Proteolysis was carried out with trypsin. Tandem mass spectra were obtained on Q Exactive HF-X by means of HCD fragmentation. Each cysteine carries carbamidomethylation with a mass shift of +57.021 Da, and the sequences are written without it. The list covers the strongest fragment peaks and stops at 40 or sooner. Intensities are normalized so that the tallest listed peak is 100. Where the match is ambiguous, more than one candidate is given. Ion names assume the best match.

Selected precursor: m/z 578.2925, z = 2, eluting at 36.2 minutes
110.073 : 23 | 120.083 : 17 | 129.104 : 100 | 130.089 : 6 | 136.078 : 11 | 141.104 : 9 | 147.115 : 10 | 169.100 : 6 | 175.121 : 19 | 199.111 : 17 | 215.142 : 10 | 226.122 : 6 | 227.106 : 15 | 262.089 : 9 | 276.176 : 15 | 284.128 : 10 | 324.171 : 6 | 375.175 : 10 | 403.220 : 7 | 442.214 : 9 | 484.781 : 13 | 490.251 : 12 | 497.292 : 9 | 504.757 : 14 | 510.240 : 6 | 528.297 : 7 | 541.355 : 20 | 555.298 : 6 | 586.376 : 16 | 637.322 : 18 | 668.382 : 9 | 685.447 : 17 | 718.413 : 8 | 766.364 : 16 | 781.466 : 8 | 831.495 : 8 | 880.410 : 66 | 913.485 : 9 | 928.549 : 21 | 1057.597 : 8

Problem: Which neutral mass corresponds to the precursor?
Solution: Subtract 1.00728 from the m/z and multiply the result by 2: 1154.570 Da.

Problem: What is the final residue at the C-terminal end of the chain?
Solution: Arginine, i.e. R.

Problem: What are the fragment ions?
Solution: 175.121 -> y1 | 403.220 -> y3 | 490.251 -> y4 | 637.322 -> y5 | 766.364 -> y6 | 880.410 -> y7 | 504.757 -> y8 2+ | 276.176 -> b2 | 375.175 -> y6-NH3 2+ | 120.083 -> immonium F

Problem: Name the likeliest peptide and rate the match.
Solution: FKNEFSPMR (99%)

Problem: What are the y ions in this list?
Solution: y1, y3, y4, y5, y6, y7 and y8.

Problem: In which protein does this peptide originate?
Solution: ribonuclease H (CNY62_00415, A0A1D2LYM6, Brochothrix thermosphacta), residues 103 to 111; it is shared, with other genes numbering 1.